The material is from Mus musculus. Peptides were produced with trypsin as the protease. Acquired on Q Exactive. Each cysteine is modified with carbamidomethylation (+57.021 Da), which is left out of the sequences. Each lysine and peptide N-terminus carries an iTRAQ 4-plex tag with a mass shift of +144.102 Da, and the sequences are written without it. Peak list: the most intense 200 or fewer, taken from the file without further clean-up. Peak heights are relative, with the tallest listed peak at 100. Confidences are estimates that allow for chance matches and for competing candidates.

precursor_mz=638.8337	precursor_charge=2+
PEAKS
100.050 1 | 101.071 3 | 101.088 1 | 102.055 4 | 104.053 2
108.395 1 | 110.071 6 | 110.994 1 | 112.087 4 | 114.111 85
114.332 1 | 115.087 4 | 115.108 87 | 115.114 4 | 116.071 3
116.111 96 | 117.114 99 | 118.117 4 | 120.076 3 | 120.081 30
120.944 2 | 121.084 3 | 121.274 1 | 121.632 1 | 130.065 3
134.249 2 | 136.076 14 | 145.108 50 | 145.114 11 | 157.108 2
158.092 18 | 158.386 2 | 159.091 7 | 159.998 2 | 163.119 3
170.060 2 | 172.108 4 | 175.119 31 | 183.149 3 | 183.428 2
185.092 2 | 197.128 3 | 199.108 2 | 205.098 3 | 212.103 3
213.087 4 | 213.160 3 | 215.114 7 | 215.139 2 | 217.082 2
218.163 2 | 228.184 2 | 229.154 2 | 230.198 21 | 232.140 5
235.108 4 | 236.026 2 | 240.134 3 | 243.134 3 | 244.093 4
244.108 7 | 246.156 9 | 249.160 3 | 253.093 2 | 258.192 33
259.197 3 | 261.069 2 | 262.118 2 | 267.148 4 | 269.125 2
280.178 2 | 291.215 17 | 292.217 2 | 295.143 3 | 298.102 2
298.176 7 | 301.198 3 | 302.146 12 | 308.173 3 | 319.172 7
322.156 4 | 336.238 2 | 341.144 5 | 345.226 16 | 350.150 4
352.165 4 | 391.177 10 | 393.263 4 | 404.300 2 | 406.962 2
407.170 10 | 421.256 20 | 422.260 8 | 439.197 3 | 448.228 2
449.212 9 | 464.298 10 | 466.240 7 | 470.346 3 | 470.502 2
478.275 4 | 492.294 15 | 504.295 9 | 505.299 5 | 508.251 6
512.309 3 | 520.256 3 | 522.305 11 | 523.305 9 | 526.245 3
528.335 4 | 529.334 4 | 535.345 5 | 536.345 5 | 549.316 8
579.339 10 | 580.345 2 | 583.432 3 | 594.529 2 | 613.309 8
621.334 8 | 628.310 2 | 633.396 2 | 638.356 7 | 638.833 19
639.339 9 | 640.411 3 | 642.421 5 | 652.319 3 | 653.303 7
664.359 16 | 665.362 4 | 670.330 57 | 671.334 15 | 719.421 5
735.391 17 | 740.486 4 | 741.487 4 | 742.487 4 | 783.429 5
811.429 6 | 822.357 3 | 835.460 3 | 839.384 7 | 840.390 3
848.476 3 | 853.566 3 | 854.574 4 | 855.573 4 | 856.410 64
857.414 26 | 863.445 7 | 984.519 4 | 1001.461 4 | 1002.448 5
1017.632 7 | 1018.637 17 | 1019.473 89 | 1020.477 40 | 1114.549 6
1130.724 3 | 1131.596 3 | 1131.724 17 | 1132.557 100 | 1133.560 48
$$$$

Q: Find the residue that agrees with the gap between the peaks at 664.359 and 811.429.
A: Spacing 147.070 -> phenylalanine (F), residue mass 147.068.

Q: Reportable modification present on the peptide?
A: No modification to report.

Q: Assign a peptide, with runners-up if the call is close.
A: LYWGFFSGR (confidence 0.99)

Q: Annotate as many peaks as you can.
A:
imm(R-NH3)	112.087
reporter ion	114.111
reporter ion	115.108
reporter ion	115.114
reporter ion	116.111
reporter ion	117.114
reporter ion iso1	118.117
imm(F)	120.081
imm(F) iso1	121.084
imm(Y)	136.076
cleaved tag	145.108
y1-H2O	157.108
y1-NH3	158.092
imm(W)	159.091
y1	175.119
GF internal	205.098
y2-NH3	215.114
a1	230.198
y2	232.140
FS internal	235.108
WG internal	244.108
b1	258.192
b1 iso1	259.197
FF-CO internal	267.148
FF internal	295.143
y3-NH3	302.146
y3	319.172
YW-CO internal	322.156
YW internal	350.150
GFF internal	352.165
WGF internal	391.177
a2	393.263
YWG internal	407.170
b2	421.256
b2 iso1	422.260
GFFS internal	439.197
y4-H2O	448.228
y4-NH3	449.212
y4	466.240
a3	579.339
a3 iso1	580.345
y5	613.309
precursor^2	638.833
precursor^2 iso1	639.339
y6-H2O	652.319
y6-NH3	653.303
b4	664.359
b4 iso1	665.362
y6	670.330
y6 iso1	671.334
a5	783.429
b5	811.429
y7-NH3	839.384
y7-NH3 iso1	840.390
y7	856.410
y7 iso1	857.414
y8-H2O	1001.461
y8-NH3	1002.448
y8	1019.473
y8 iso1	1020.477

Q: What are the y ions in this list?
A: y1, y2, y3, y4, y5, y6, y7 and y8.

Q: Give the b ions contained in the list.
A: b1, b2, b4 and b5.

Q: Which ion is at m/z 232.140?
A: The peak at m/z 232.140 is the ion y2, which here means the last 2 residues (GR), charge 1+.